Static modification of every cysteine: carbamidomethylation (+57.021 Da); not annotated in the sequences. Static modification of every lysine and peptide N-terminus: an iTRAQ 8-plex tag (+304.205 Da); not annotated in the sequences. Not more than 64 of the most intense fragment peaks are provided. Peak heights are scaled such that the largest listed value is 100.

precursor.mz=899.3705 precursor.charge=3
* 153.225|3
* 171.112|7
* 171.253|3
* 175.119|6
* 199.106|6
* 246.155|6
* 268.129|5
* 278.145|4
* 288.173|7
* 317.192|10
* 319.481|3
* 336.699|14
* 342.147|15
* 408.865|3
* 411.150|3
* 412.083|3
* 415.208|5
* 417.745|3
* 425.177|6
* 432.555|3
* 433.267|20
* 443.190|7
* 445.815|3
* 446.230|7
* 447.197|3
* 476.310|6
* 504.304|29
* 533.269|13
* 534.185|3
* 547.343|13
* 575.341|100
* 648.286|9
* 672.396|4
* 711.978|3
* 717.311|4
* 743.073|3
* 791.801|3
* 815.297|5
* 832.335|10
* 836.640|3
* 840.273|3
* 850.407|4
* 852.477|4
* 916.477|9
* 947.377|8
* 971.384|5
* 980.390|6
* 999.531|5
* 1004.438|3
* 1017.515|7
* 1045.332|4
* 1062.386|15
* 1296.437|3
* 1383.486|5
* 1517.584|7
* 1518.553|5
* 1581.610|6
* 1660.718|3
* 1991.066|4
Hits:
1. QAAPPM[+15.9949]TPTSSM[+15.9949]DDDS[+79.9663]DSEAAR: 0.75
2. QAAPP[+15.9949]MTPTSSM[+15.9949]DDDS[+79.9663]DSEAAR: 0.20
Too few site-determining ions to place the modification firmly.
Precursor neutral mass: 2695.090 Da
Interpreted peaks (best match):
m/z 575.34: b3
m/z 504.30: b2
m/z 433.27: b1
m/z 342.15: PPM[+15.9949] internal
m/z 1062.39: y10-H3PO4
m/z 547.34: a3
m/z 533.27: y5
m/z 317.19: y3
m/z 832.34: y8-H3PO4
m/z 916.48: b6
m/z 648.29: y6
m/z 947.38: y9-H3PO4
m/z 446.23: y4
m/z 443.19: PPM[+15.9949]T internal
m/z 1017.52: b7
m/z 171.11: TP-CO internal
m/z 1581.61: y15-H3PO4
m/z 175.12: y1
m/z 246.16: y2
m/z 476.31: a2
m/z 199.11: TP internal
m/z 1383.49: y13-H3PO4
m/z 999.53: b7-H2O
m/z 815.30: y7
m/z 672.40: b4
m/z 1045.33: y9
m/z 717.31: y7-H3PO4
m/z 852.48: b6-CH4SO
m/z 840.27: y15 2+
m/z 1296.44: y12-H3PO4

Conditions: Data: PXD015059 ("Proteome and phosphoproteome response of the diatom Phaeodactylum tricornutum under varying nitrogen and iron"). Organism: Phaeodactylum tricornutum. Experimental condition: material: cells; fraction: fraction 2. The experiment used LTQ Orbitrap Velos as its mass spectrometer.